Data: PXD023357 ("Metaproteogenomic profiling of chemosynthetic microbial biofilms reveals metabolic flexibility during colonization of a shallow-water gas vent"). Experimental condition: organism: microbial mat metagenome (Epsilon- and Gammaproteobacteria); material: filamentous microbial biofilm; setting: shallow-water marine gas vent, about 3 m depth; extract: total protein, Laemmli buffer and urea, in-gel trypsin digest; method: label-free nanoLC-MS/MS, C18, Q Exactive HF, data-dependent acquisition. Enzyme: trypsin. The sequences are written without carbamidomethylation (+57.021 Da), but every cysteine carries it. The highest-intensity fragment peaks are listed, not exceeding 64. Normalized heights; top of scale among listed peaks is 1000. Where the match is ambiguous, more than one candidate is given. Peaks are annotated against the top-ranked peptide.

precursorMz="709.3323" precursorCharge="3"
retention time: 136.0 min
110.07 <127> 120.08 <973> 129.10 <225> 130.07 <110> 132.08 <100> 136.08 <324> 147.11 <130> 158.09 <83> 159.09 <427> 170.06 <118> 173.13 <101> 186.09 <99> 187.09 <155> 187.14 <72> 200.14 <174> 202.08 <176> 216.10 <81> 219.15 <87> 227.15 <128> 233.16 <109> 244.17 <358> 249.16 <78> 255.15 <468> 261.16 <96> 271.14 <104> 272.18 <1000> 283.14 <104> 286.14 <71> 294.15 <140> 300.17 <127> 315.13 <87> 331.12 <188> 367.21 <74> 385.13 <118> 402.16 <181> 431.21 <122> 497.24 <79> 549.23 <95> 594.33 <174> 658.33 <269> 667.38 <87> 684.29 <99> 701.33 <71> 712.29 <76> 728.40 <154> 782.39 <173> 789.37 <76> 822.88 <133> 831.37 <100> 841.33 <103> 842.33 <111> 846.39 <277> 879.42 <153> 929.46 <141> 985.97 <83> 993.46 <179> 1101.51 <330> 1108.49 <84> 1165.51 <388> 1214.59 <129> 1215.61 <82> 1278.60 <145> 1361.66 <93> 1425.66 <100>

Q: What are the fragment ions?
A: y1 +K 147.11, y2 +M(+15.99) 294.15, y3 +H 431.21, y6 +GGL 658.33, y7 +M 789.37, y8 +G 846.39, y9 +F 993.46, y9++ 497.24, y10 +D 1108.49, y11 +G 1165.51, y12 +L 1278.60, y13 +F 1425.66, b2 +WI 300.17, b6 701.33, y1-H2O 129.10, y3-CH4SO 367.21, y6-CH4SO 594.33, y8-CH4SO 782.39, y9-CH4SO 929.46, y11-CH4SO 1101.51, y12-CH4SO 1214.59, y13-CH4SO 1361.66, b6-NH3 684.29, b7-NH3 831.37, a2 272.18, SN internal 202.08, FL-CO internal 233.16, FL internal 261.16, LGD internal 286.14, NEA internal 315.13, SNE internal 331.12, SNEA internal 402.16, imm. H 110.07, imm. F 120.08, imm. W 159.09

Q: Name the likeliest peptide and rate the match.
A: WISNEAFLGDFGMGGLHM(+15.99)K
Estimated confidence: 99%

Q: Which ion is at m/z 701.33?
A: The peak at m/z 701.33 is assigned to b6, which represents the first 6 residues (WISNEA), charge 1+.